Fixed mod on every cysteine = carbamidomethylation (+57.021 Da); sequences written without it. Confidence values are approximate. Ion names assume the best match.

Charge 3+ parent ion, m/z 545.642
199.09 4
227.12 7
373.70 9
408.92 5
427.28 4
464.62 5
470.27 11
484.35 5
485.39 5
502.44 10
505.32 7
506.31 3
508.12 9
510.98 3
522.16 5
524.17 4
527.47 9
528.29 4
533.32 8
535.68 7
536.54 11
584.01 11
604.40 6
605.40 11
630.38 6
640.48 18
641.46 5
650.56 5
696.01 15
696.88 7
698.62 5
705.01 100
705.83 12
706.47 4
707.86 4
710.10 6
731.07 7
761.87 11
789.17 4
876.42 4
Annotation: 505.32 y4; 373.70 y7++; 502.44 y9++; 584.01 y10++; 640.48 y11++; 705.01 y12++; 470.27 y12+++; 761.87 y13++; 508.12 y13+++; 227.12 b2; 731.07 b13++; 696.01 y12-H2O++; 199.09 a2
Putative peptide: IIELYKEAGISKDR
Match probability: 99%
Matched intensity: 58%
Bonds covered: 8 of 13
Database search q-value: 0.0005
Measured neutral mass: 1633.904 Da
Order not fixed by the main ion series: K6-E7, A8-I10, S11-D13

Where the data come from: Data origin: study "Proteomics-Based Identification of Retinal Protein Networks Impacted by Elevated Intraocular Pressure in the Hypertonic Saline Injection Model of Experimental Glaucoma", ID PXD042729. The sample was sourced from Rattus norvegicus. Retinal protein extraction, reduction, alkylation and trypsin digestion; nanoLC on a 15 cm EASY-Spray PepMap C18 column with a 2 h gradient; data-dependent CID MS/MS on an LTQ Orbitrap Velos Pro; two technical repeats per sample. The sample: strain: Brown Norway; material: retina; health: ocular hypertension; treatment: hypertonic saline episcleral vein injection; time: 3 weeks after ocular hypertension. The proteins underwent trypsin digestion. Run on LTQ Orbitrap Velos. Fragment m/z values are accurate only to about 0.5.